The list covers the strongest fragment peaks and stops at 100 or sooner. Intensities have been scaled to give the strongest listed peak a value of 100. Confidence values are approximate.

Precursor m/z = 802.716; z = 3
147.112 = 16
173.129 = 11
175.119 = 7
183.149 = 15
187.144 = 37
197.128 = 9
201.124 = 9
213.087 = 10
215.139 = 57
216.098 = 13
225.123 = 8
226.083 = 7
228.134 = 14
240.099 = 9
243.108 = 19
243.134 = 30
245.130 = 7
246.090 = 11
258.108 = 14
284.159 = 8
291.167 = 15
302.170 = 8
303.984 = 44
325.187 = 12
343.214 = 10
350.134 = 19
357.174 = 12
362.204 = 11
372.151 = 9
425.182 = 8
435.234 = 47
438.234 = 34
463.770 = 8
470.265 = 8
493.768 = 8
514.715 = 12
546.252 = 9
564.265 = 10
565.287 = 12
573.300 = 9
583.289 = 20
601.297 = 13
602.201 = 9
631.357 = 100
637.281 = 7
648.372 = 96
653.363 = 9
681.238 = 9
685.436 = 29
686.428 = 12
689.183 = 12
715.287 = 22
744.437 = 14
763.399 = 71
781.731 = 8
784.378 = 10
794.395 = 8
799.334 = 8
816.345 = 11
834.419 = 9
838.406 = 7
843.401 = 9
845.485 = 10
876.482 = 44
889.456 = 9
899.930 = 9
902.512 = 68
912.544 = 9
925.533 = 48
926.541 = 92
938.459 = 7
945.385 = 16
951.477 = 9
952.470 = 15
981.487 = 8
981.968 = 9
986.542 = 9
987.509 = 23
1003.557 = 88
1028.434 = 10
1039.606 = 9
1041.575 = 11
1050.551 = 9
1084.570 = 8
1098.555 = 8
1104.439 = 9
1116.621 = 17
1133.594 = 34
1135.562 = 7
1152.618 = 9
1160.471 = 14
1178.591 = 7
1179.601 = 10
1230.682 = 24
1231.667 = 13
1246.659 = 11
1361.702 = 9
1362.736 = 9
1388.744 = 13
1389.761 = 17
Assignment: NQEDDLTETNLEQIDPIFGSK (99%)
Calculated mass: 2405.1234 Da
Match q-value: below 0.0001
Species: Bos taurus
Stretches of unproven order: N1-Q2, T9-N10, E12-Q13, P16-I17, G19-S20
Labelled peaks: 648.372 (y6), 763.399 (y7), 876.482 (y8), 1133.594 (y10), 438.234 (y4), 987.509 (y9-NH3), 715.287 (b6), 243.108 (b2), 945.385 (b8), 147.112 (y1), 291.167 (y3), 1160.471 (b10), 357.174 (internal NLE), 816.345 (b7), 1246.659 (y11), 372.151 (b3), 986.542 (y9-H2O), 951.477 (y17-H2O²⁺), 602.201 (b5), 493.768 (y9-H2O²⁺), 226.083 (b2-NH3)
Probable co-eluting peptide: ELMNLTGTIPVPYR, 2+, precursor 802.43. Ions: 175.119 (y1), 243.134 (b2), 435.234 (y3), 601.297 (b5), 631.357 (y5), 744.437 (y6), 845.485 (y7), 902.512 (y8), 1003.557 (y9), 1230.682 (y11)

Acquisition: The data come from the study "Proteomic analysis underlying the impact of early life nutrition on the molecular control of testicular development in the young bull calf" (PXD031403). In terms of species, the sample is from Bos taurus. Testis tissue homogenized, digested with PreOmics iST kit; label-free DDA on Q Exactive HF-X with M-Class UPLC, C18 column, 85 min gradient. Experimental condition: material: testes parenchyma. The peptides come from proteins digested with trypsin. Fragmentation method: HCD.